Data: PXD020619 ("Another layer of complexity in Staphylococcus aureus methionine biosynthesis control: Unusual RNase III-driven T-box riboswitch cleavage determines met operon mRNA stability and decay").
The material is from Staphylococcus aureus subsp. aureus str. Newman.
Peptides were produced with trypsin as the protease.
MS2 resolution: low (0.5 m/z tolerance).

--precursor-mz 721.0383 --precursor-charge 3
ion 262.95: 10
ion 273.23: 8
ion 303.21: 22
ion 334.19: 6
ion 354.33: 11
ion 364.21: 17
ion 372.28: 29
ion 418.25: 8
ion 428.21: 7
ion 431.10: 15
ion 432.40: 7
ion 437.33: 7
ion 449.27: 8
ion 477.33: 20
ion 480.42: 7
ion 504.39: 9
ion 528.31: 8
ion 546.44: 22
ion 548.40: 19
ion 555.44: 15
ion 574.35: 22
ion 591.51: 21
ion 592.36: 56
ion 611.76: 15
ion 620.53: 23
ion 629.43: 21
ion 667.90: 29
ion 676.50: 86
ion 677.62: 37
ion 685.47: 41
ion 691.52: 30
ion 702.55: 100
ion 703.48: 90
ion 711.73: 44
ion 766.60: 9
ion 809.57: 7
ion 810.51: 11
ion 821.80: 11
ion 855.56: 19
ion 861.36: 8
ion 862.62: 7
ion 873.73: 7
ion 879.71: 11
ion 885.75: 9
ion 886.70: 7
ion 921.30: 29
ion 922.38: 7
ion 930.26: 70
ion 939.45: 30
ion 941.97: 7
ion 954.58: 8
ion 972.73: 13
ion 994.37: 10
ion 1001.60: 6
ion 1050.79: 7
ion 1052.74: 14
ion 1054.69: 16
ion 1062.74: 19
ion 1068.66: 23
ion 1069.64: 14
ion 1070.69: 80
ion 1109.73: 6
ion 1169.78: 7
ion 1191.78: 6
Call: ERGITINTSHIEYQTDKR 0.99
Bonds covered: 7 of 17; From protein: Elongation factor Tu (tuf, A6QEK0); Residues: 58-75; Precursor neutral mass: 2160.093 Da
Peak annotations: 303.21 (y2), 418.25 (y3), 428.21 (a4), 546.44 (b10-H2O²⁺), 548.40 (b14³⁺), 555.44 (b10²⁺), 611.76 (b11²⁺), 629.43 (y5-H2O), 676.50 (b12²⁺), 810.51 (y6), 821.80 (b14²⁺), 930.26 (b16²⁺), 939.45 (y7), 954.58 (b9-H2O), 994.37 (b17²⁺), 1052.74 (y8), 1109.73 (b10)